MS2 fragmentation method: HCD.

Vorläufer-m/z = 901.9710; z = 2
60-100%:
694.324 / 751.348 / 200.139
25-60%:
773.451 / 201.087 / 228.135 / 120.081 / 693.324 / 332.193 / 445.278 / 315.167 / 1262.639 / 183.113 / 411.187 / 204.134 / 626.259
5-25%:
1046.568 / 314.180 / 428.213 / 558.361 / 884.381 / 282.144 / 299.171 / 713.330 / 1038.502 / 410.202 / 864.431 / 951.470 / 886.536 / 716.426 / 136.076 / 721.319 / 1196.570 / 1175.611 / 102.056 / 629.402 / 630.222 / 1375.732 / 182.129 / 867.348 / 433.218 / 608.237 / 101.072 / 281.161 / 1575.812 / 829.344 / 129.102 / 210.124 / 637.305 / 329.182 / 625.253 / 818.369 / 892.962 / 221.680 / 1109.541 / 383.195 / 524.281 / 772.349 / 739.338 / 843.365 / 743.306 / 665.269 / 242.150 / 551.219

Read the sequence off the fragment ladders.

Precursor (2+) at m/z 901.9710: neutral mass 1801.927 Da.

The y ladder begins at 19.018 (water plus a proton) and is read from the C-terminus:
y2 204.134: +185.116 = a gap that could be G + K
y3 332.193: +128.059 = Q
y4 445.278: +113.085 = L/I
y5 558.361: +113.083 = L/I
y6 629.402: +71.041 = A
y7 716.426: +87.024 = S
y8 773.451: +57.025 = G
y9 886.536: +113.085 = L/I
y10 1046.568: +160.032 = C(+57.02)
y11 1175.611: +129.043 = E
y12 1262.639: +87.028 = S
y13 1375.732: +113.093 = L/I
y15 1575.812: +200.080 = a gap that could be A + E
MH+ - last y ion: 227.12 = a gap that could be A + R, or L/I + N, or Q + V

The b series goes from the N-terminus, and its starting value is a proton (1.007):
b2 228.135: +227.128 = a gap that could be A + R, or L/I + N, or Q + V
b3 299.171: +71.036 = A
b4 428.213: +129.042 = E

From these steps alone: <227.128>AELSEC[Carbamidomethyl]LGSALLQ<185.116>. Mass does not tell L from I, so L stands for either.

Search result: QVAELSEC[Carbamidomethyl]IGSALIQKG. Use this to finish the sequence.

QV weighs 227.127, for the gap of 227.128.
KG weighs 185.116, for the gap of 185.116.
Peptide mass: 1801.924 Da (calculated).

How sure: 0.99
Peak identities:
- a1, 101.072
- immonium E, 102.056
- a2, 200.139
- int AE, 201.087
- y2, 204.134
- b2-18, 210.124
- b2, 228.135
- int IQ, 242.150
- b3-18, 281.161
- b3-17, 282.144
- b3, 299.171
- y3-18, 314.180
- y3-17, 315.167
- int IGSA, 329.182
- y3, 332.193
- b4-18, 410.202
- b4-17, 411.187
- b4, 428.213
- y4, 445.278
- y5, 558.361
- y6, 629.402
- y7, 716.426
- y8, 773.451
- y9, 886.536
- prec-18(2+), 892.962
- y10, 1046.568
- y11, 1175.611
- y12, 1262.639
- y13, 1375.732
- y15, 1575.812